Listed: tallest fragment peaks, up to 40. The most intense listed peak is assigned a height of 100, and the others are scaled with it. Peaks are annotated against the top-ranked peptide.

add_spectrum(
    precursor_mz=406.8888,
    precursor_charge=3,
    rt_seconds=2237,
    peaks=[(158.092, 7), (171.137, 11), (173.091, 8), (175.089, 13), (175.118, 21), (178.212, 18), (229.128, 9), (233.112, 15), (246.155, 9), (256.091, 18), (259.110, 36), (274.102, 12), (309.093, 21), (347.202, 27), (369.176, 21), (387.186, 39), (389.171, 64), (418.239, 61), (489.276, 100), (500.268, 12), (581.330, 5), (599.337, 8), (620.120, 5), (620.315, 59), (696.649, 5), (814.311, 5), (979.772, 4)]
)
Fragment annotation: y(1)-NH3 (158.092), int(AT) (173.091), y(1) (175.118), y(2)-NH3 (229.128), y(2) (246.155), int(GSE-H2O) (256.091), int(GSE) (274.102), y(3) (347.202), b(4)-H2O (369.176), b(4) (387.186), y(4) (418.239), y(5) (489.276), b(5) (500.268), b(6)-H2O (581.330), b(6) (599.337), y(6) (620.315)
Top hit: IGSELVMAATAR (99%)
Modified residues: none; Theoretical neutral mass: 1217.6438 Da; Mass error: +0.6 ppm; Share of listed intensity explained: 68%; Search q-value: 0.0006; Taxon: Mycolicibacterium smegmatis; Neutral mass: 1217.645 Da

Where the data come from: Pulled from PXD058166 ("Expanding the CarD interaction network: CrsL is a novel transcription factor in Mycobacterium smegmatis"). Sample organism: Mycolicibacterium smegmatis. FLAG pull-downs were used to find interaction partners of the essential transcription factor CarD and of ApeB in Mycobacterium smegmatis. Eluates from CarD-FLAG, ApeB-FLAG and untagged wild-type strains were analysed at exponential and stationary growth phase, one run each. Recorded for this sample: material: cells; genotype: CarD-FLAG; treatment: anhydrotetracycline induction; dose: 1 ng/mL anhydrotetracycline; time: exponential phase (6 h); medium: Middlebrook 7H9 with 0.2% glycerol and 0.05% Tween 80; extract: anti-FLAG immunoprecipitation eluate. Digestion of the proteins employed trypsin. Acquisition details: instrument Orbitrap Fusion Lumos, fragmentation HCD.